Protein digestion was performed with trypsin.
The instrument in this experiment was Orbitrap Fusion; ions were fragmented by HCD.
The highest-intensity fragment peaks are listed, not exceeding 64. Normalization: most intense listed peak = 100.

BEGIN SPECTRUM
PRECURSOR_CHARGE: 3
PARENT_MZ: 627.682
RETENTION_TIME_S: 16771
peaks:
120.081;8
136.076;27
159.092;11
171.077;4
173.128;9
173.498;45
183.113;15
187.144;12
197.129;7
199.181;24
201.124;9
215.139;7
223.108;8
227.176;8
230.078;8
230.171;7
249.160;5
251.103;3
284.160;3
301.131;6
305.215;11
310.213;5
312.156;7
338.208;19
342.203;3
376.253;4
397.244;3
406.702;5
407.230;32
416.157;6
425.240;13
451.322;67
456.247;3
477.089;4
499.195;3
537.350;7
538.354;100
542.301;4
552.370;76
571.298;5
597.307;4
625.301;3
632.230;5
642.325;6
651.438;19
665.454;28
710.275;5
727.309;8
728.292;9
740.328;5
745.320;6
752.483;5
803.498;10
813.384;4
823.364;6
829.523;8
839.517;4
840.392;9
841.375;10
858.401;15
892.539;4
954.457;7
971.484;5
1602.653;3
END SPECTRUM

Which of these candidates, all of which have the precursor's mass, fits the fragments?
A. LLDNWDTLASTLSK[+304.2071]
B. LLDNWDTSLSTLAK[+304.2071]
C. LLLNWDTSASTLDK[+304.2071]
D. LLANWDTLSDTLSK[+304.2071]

A; LLDNWDTLASTLSK[+304.2071].

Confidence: 0.99
Peak labels:
mz,ion
451.322,y1
538.354,y2
651.438,y3
752.483,y4
839.517,y5
227.176,b2
342.203,b3
456.247,b4
642.325,b5
858.401,b7
971.484,b8
892.539,y6-H2O
625.301,b5-NH3
740.328,b6-NH3
840.392,b7-H2O
841.375,b7-NH3
954.457,b8-NH3
199.181,a2
416.157,internal-DNW
159.092,imm. W
305.215,whole tag